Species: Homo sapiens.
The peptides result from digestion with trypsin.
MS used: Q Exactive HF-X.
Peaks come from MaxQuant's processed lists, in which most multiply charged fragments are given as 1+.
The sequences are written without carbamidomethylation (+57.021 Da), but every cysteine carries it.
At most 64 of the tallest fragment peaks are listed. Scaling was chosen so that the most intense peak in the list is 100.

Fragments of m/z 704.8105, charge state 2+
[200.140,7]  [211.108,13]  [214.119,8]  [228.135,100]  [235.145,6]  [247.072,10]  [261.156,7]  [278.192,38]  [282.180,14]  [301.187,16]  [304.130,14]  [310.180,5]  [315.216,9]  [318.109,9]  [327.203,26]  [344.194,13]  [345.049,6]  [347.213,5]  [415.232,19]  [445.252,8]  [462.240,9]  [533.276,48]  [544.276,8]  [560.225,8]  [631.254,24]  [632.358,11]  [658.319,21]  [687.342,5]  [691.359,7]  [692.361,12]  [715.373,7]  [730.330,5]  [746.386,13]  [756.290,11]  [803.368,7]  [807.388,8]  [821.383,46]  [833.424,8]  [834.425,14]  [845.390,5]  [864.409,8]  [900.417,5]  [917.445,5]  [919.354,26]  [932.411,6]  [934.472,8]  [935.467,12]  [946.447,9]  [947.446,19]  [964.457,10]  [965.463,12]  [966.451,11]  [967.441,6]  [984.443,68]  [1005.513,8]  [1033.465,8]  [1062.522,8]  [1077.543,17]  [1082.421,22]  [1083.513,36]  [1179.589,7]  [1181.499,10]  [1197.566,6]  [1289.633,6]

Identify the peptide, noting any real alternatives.
INVYYNEAT(ph)GGK, near certain

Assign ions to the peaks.
ion	m/z
a2	200.140
b2-NH3	211.108
internal NV	214.119
b2	228.135
y3	261.156
b3-NH3	310.180
b3	327.203
y4-H3PO4	344.194
y5-H3PO4	415.232
y6-H3PO4	544.276
y7-H3PO4	658.319
y7	756.290
y8-H3PO4	821.383
y8	919.354
b8	967.441
y9-H3PO4	984.443
y9	1082.421
y10-H3PO4	1083.513
y10	1181.499
y11-H3PO4	1197.566

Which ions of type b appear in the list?
b2, b3 and b8.